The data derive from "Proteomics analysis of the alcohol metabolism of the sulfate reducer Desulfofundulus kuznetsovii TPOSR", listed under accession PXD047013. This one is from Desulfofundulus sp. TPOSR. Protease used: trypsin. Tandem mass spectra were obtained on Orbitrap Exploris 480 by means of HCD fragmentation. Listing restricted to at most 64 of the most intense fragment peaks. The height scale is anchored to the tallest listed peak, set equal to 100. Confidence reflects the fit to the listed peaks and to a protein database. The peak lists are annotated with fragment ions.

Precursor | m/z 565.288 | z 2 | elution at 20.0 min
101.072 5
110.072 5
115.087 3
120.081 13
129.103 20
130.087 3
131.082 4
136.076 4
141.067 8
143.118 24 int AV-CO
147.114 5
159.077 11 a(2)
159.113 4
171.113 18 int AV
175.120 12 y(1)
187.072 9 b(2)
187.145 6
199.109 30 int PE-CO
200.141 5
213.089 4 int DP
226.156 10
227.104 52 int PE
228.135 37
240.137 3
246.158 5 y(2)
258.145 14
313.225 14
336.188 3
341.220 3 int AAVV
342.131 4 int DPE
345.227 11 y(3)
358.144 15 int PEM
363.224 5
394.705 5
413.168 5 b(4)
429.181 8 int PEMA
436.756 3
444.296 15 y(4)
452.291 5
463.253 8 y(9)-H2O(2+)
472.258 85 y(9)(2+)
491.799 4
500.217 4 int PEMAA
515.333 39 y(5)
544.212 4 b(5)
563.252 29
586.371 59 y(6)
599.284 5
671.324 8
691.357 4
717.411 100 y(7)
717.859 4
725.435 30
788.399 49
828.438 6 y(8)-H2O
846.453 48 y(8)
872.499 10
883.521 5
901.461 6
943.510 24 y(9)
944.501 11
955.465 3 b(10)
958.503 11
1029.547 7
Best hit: ADPEMAAVVAR [99%]
Mods: none; Calculated monoisotopic mass: 1128.5597 Da; Matched intensity: 62%; Bonds covered: 9 of 10; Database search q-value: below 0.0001; Residues the ladder does not order: A1-D2
Apparently also in the isolation window: SGLFPRPKVE [z=2] - b(3) 258.145, y(6) 725.435, y(7) 872.499, b(8) 883.521